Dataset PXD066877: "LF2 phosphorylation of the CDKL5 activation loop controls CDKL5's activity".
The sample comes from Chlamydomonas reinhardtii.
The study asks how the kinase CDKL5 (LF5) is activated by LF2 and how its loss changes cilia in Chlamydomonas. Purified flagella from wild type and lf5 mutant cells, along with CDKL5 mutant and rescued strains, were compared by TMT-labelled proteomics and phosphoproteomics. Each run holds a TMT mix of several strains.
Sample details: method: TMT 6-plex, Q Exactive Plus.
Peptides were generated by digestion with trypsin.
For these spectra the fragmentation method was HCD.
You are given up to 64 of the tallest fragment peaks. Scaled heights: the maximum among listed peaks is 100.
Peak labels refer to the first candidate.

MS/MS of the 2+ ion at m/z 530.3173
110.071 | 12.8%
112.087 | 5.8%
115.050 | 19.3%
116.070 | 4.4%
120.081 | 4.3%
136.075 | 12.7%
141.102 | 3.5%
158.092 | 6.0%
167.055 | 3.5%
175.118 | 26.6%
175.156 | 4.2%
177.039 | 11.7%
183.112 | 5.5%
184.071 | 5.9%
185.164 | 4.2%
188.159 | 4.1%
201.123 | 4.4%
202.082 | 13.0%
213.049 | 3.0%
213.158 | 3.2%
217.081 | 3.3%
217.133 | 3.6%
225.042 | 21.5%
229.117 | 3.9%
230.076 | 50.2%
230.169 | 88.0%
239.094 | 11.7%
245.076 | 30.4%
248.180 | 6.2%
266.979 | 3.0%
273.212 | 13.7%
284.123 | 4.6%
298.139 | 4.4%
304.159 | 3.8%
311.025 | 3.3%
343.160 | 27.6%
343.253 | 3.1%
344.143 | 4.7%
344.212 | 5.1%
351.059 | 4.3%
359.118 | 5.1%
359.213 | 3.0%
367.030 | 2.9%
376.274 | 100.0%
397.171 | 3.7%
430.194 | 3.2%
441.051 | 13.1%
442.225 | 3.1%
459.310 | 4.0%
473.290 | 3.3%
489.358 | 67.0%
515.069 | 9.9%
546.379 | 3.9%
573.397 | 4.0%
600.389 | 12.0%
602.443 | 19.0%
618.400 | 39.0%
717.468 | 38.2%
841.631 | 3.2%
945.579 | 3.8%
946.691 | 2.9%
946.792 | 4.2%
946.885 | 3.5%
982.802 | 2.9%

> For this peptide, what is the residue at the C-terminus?
Lysine (K).

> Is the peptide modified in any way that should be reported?
Yes, it bears a TMT 6/10/11-plex tag on K7.

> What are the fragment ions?
y1+ +K[+229.1629] = 376.274 | y2+ +I = 489.358 | y3+ +E = 618.400 | y4+ +V = 717.468 | y6+ +DI = 945.579 | y6++ = 473.290 | b2+ +ND = 230.076 | b3+ +I = 343.160 | b4+ +V = 442.225 | y3-H2O+ = 600.389 | b2-NH3+ = 213.049 | a2+ = 202.082 | int. IV-CO = 185.164 | int. DI-CO = 201.123 | int. IV = 213.158 | int. DI = 229.117 | tag ion = 230.169

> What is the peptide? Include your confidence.
NDIVEIK[+229.1629]
Match probability: 99%

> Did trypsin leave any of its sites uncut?
Missed sites: 0.